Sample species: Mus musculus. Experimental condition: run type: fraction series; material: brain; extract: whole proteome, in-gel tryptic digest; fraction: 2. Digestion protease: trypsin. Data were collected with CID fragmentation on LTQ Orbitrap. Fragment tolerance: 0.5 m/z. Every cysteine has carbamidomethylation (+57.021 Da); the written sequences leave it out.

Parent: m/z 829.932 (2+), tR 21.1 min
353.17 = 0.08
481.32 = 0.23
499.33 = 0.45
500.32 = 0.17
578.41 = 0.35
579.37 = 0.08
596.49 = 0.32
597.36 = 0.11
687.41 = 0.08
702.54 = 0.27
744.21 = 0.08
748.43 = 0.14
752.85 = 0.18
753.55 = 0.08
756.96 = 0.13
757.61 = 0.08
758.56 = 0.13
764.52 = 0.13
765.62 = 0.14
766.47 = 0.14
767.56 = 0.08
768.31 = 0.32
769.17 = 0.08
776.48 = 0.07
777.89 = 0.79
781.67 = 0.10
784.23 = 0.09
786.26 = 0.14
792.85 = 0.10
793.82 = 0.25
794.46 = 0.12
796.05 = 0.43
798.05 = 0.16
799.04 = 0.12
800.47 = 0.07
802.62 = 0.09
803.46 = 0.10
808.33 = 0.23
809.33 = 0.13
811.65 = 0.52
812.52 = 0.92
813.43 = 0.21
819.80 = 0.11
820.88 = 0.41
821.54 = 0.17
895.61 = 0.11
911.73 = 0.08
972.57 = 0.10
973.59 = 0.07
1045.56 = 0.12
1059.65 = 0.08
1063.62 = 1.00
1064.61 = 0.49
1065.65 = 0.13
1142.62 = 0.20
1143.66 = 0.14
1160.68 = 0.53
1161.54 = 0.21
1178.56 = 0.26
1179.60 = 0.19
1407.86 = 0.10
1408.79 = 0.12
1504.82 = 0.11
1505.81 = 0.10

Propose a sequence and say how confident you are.
GPPTKDPAHASTPPGTK
ID confidence: 0.99

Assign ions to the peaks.
499.33 y5
687.41 y7
758.56 y8
895.61 y9
1063.62 y11
1178.56 y12
1407.86 y14
1504.82 y15
752.85 y15++
353.17 b4
481.32 b5
596.49 b6
764.52 b8
972.57 b10
1059.65 b11
1160.68 b12
756.96 b16++
1045.56 y11-H2O
578.41 b6-H2O
1142.62 b12-H2O
820.88 prec-H2O++
500.32 y5 M+1
597.36 b6 M+1
973.59 b10 M+1
1064.61 y11 M+1
1143.66 b12-H2O M+1
1161.54 b12 M+1
1179.60 y12 M+1
1505.81 y15 M+1

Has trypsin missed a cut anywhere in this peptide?
1: after K5.

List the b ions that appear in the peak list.
b4, b5, b6, b8, b10, b11, b12 and b16.

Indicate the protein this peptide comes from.
Isoform 3 of Serine/threonine-protein kinase WNK2 (Wnk2, Q3UH66-3), residues 1928 to 1944; it is shared, with other genes numbering 6.